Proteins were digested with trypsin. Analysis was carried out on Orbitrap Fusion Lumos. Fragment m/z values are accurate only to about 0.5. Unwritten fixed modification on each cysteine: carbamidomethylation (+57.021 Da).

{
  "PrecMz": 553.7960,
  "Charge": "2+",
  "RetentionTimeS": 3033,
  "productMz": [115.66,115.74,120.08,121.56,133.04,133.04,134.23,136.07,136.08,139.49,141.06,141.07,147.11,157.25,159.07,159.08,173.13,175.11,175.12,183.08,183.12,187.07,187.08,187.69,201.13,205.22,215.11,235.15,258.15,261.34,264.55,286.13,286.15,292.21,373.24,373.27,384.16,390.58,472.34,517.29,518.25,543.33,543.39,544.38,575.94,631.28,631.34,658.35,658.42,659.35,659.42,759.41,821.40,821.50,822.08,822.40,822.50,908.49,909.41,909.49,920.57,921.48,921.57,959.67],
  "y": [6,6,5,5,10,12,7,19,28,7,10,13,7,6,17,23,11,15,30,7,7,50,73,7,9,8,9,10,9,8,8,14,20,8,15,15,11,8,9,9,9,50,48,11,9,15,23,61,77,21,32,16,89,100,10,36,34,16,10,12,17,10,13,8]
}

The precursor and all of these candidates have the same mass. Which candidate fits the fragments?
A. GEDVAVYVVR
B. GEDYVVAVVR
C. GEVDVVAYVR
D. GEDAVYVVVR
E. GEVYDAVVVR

(E)
Matched b and y ion counts: 5 for A, 5 for B, 5 for C, 6 for D and 9 for E.

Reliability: 99%
Peak annotations: 136.08 (Y immonium) | 157.25 (y1-H2O) | 159.08 (a2) | 175.12 (y1) | 187.08 (b2) | 258.15 (a3) | 286.15 (b3) | 373.27 (y3) | 472.34 (y4) | 543.33 (y5) | 658.42 (y6) | 659.35 (y6 M+1) | 821.50 (y7) | 920.57 (y8) | 921.48 (y8 M+1)